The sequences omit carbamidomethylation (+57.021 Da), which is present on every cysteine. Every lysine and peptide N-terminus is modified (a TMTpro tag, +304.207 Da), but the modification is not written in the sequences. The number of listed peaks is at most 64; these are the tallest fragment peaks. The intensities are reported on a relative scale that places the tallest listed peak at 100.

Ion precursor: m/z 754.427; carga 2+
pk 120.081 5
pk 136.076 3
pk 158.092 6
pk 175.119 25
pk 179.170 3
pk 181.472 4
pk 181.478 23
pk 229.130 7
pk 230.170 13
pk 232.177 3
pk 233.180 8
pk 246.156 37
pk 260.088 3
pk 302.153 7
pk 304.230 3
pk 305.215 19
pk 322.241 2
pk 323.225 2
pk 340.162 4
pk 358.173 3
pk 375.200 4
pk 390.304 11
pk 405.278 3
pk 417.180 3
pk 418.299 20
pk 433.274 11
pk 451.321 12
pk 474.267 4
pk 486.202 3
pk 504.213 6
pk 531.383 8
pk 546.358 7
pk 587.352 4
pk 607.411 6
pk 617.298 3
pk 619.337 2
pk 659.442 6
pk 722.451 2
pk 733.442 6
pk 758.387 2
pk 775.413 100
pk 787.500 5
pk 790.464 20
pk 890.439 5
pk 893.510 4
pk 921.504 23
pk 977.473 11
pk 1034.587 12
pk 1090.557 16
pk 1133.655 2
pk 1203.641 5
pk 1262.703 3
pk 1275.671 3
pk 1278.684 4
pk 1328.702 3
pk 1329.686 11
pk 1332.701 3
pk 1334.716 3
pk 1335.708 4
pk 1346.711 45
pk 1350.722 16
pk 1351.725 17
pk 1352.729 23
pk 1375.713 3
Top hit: LLSDGMLVEAR 0.99
Modifications: only the fixed ones | Formula: C59[13C]7H115N15[15N]2O20S | Cleavages seen: 10 of 10 | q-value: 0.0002 | Protein: Histone deacetylase 11 (Hdac11, Q91WA3) | Position in protein: 54-64 | Species: Mus musculus | Precursor neutral mass: 1506.839 Da
Peaks accounted for:
pk 120.081 5 <none>
pk 136.076 3 <none>
pk 158.092 6 <y1-NH3+>
pk 175.119 25 <y1+>
pk 179.170 3 <none>
pk 181.472 4 <none>
pk 181.478 23 <none>
pk 229.130 7 <y2-NH3+>
pk 230.170 13 <none>
pk 232.177 3 <none>
pk 233.180 8 <none>
pk 246.156 37 <y2+>
pk 260.088 3 <SDG internal>
pk 302.153 7 <GML internal>
pk 304.230 3 <none>
pk 305.215 19 <whole tag>
pk 322.241 2 <none>
pk 323.225 2 <none>
pk 340.162 4 <none>
pk 358.173 3 <y3-NH3+>
pk 375.200 4 <y3+>
pk 390.304 11 <a1+>
pk 405.278 3 <none>
pk 417.180 3 <DGML internal>
pk 418.299 20 <b1+>
pk 433.274 11 <none>
pk 451.321 12 <none>
pk 474.267 4 <y4+>
pk 486.202 3 <none>
pk 504.213 6 <none>
pk 531.383 8 <b2+>
pk 546.358 7 <none>
pk 587.352 4 <y5+>
pk 607.411 6 <none>
pk 617.298 3 <none>
pk 619.337 2 <none>
pk 659.442 6 <none>
pk 722.451 2 <none>
pk 733.442 6 <b4+>
pk 758.387 2 <y7-NH3+>
pk 775.413 100 <y7+>
pk 787.500 5 <none>
pk 790.464 20 <b5+>
pk 890.439 5 <y8+>
pk 893.510 4 <a6+>
pk 921.504 23 <b6+>
pk 977.473 11 <y9+>
pk 1034.587 12 <b7+>
pk 1090.557 16 <y10+>
pk 1133.655 2 <b8+>
pk 1203.641 5 <none>
pk 1262.703 3 <b9+>
pk 1275.671 3 <none>
pk 1278.684 4 <none>
pk 1328.702 3 <none>
pk 1329.686 11 <none>
pk 1332.701 3 <none>
pk 1334.716 3 <none>
pk 1335.708 4 <none>
pk 1346.711 45 <none>
pk 1350.722 16 <none>
pk 1351.725 17 <none>
pk 1352.729 23 <none>
pk 1375.713 3 <none>

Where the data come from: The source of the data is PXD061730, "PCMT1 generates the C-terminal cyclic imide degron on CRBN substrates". Species in the dataset: Homo sapiens and Mus musculus. Experimental condition: run type: fraction series; material: hippocampus; tmt channels: wild type and Crbn knockout mice (4 each); fraction: 10. Digestion: trypsin. Acquired on Orbitrap Eclipse with HCD.